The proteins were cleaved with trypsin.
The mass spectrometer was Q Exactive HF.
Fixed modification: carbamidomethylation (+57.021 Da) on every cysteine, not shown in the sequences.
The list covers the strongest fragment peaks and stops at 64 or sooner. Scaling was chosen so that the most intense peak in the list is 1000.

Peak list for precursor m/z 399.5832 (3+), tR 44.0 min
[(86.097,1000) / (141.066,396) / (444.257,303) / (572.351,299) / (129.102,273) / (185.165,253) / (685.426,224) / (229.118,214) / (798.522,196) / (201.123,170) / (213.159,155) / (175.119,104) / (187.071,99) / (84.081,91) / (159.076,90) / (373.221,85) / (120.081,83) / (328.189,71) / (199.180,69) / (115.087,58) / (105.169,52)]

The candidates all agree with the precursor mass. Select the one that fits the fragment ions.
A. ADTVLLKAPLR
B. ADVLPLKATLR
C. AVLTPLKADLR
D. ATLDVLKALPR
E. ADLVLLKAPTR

E.

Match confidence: almost certain, 99%
Marked peaks:
- y1 +R, 175.119
- y3 +PT, 373.221
- y4 +A, 444.257
- y5 +K, 572.351
- y6 +L, 685.426
- y7 +L, 798.522
- b2 +AD, 187.071
- a2, 159.076
- internal-LV-CO, 185.165
- internal-DL-CO, 201.123
- internal-LV, 213.159
- internal-DL, 229.118
- internal-DLV, 328.189
- immonium K-NH3, 84.081
- immonium L/I, 86.097